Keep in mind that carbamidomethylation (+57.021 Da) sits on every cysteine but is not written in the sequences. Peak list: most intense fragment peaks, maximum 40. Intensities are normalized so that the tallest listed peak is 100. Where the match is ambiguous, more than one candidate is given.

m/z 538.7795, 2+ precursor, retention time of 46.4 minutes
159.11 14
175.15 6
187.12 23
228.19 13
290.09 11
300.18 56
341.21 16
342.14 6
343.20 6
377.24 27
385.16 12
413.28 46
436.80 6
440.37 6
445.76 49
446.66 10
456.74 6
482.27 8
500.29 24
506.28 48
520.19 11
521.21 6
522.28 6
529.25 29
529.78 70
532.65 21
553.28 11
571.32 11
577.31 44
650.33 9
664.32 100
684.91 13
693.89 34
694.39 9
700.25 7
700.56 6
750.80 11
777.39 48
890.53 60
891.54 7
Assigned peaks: {"a2": 159.11, "y1": 175.15, "b2": 187.12, "y2": 290.09, "b3": 300.18, "y3": 377.24, "b4": 413.28, "y8-18^2+": 436.80, "y8^2+": 445.76, "b5-18": 482.27, "b5": 500.29, "y4": 506.28, "parent-18^2+": 529.78, "b6-18": 553.28, "b6": 571.32, "y5": 577.31, "y6": 664.32, "b7": 700.25, "y7": 777.39, "y8": 890.53, "y8 iso1": 891.54}
Candidate: SVLLSAESDR [firm, 99%]
Modifications: none
Molecular formula: C44H77N13O18
Theoretical neutral mass: 1075.5510 Da
Mass error: -6.0 ppm
Intensity explained: 75%
Cleavages seen: 8 of 9
Species: Prymnesium parvum
Observed mass: 1075.544 Da
Order not fixed by the main ion series: S1-V2

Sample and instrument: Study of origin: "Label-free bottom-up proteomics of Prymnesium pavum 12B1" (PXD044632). This sample is of Prymnesium parvum origin. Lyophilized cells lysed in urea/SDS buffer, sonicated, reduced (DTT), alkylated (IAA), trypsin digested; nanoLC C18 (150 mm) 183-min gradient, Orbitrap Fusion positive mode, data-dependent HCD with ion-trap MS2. The sample: strain: 12B1; material: lyophilized cell pellet; extract: tryptic peptides (urea/SDS lysate). Digested with trypsin. For these measurements the instrument was Orbitrap Fusion and fragmentation was done by CID. Fragments were measured at unit resolution, so match them within 0.5 m/z.